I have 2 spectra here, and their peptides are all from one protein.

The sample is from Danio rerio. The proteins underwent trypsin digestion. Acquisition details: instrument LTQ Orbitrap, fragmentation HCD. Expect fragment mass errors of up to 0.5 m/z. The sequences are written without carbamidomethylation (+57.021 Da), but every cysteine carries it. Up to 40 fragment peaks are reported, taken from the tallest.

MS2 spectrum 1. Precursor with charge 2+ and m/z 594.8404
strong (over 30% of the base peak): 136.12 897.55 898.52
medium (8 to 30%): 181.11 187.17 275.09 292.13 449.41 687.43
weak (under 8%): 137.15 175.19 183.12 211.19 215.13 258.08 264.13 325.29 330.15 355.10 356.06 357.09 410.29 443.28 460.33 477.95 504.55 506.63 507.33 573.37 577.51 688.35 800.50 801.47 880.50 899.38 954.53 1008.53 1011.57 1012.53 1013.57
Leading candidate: YQPLNIATIR
Match probability: 99%
Also possible: none in contention
Peak assignments:
175.19: y(1)
264.13: a(2)
275.09: b(2)-17
292.13: b(2)
443.28: y(4)-17
449.41: y(8)^2+
460.33: y(4)
573.37: y(5)
687.43: y(6)
688.35: y(6) M+1
880.50: y(8)-17
897.55: y(8)
898.52: y(8) M+1
1008.53: y(9)-17

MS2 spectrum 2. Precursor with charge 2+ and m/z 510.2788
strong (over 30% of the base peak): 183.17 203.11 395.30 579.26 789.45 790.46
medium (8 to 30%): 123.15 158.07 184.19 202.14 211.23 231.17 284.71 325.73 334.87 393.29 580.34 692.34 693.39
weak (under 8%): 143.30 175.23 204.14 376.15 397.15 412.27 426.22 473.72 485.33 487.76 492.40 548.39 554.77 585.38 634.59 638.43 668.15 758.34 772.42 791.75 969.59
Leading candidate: MVPLWFAR
Match probability: 99%
Also possible: none in contention
Peak assignments:
158.07: y(1)-17
175.23: y(1)
203.11: a(2)
231.17: b(2)
376.15: y(3)-17
393.29: y(3)
395.30: y(6)^2+
579.26: y(4)
580.34: y(4) M+1
692.34: y(5)
693.39: y(5) M+1
772.42: y(6)-17
789.45: y(6)
790.46: y(6) M+1

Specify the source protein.
Inactive all-trans-retinol 13,14-reductase (retsatl, B0S6C5).

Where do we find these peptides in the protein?
MVPLWFAR (209-216), YQPLNIATIR (536-545).

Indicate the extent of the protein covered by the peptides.
A total of 18 of 604 residues (3%).